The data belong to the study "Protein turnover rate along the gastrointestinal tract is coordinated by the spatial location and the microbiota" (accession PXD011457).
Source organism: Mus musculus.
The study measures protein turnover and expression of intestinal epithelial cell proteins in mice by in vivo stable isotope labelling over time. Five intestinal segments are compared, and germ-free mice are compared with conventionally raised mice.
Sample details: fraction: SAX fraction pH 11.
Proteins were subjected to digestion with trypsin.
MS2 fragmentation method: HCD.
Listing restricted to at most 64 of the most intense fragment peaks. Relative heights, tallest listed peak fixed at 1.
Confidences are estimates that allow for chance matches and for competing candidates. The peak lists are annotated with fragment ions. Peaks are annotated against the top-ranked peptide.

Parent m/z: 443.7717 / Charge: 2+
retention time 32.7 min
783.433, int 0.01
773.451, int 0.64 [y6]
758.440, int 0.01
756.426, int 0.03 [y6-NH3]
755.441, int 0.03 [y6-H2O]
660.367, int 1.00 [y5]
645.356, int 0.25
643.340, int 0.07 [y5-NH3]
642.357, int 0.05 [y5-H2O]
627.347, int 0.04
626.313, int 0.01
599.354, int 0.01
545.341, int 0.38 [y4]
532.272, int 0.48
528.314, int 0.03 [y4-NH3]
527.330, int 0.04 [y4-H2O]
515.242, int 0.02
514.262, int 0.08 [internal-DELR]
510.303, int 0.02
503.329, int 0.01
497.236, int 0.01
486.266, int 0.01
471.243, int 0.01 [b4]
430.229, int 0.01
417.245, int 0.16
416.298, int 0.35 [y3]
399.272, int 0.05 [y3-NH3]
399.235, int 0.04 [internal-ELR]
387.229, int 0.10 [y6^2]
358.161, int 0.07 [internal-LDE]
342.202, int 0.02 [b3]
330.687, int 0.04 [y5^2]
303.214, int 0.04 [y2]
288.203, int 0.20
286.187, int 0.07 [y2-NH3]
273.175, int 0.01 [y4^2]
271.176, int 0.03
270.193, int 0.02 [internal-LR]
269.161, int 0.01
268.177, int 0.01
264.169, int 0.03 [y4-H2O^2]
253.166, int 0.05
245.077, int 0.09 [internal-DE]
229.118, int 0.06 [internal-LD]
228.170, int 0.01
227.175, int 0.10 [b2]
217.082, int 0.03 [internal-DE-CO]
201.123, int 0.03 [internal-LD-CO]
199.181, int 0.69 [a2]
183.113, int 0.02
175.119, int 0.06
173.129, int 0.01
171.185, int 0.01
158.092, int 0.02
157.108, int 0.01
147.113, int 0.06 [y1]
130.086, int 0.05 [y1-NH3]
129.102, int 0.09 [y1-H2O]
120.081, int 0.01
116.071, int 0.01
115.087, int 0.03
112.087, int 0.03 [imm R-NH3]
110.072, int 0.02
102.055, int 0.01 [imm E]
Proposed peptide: ILDELRK
Reliability: 0.99
Alternatives: none
Precursor error: +0.5 ppm; Matched intensity: 74%; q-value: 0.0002; Residues whose order the peaks leave open: none